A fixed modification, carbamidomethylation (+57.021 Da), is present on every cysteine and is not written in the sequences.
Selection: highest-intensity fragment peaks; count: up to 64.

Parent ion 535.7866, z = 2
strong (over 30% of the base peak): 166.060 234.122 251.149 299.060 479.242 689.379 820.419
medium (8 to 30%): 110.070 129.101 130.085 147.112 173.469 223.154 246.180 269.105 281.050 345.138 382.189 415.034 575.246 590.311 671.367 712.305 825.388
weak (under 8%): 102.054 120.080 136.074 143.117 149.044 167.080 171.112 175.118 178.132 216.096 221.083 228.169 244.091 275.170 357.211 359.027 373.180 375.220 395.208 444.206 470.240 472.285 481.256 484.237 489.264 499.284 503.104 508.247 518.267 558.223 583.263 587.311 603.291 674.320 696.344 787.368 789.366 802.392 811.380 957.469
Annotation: 147.11 [y1 +K], 246.18 [y2 +V], 375.22 [y3 +E], 489.26 [y4 +N], 590.31 [y5 +T], 689.38 [y6 +V], 820.42 [y7 +M], 957.47 [y8 +H], 479.24 [y8 2+], 251.15 [b2 +LH], 382.19 [b3 +M], 481.26 [b4 +V], 696.34 [b6 +TN], 825.39 [b7 +E], 129.10 [y1-H2O], 130.09 [y1-NH3], 228.17 [y2-H2O], 357.21 [y3-H2O], 671.37 [y6-H2O], 470.24 [y8-H2O 2+], 223.15 [a2], 216.10 [TN internal], 244.09 [NE internal], 269.11 [HM internal], 345.14 [TNE internal], 444.21 [VTNE internal], 102.05 [Imm-E], 110.07 [Imm-H]
Call: LHMVTNEVK
Match probability: 99%
Chemical formula: C46H79N13O14S; Mass error: -0.3 ppm; Explained intensity: 66%; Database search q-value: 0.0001; Stretches of unproven order: none

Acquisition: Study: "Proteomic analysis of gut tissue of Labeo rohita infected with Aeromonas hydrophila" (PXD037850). The material is from Labeo rohita. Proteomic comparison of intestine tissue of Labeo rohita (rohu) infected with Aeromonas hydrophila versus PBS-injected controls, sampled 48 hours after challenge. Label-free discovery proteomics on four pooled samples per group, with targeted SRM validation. Recorded for this sample: material: intestine tissue; treatment: vehicle (PBS injection); time: 48 hours post infection. The enzyme used for digestion was trypsin. Spectra were acquired by HCD fragmentation; the instrument was Orbitrap Fusion.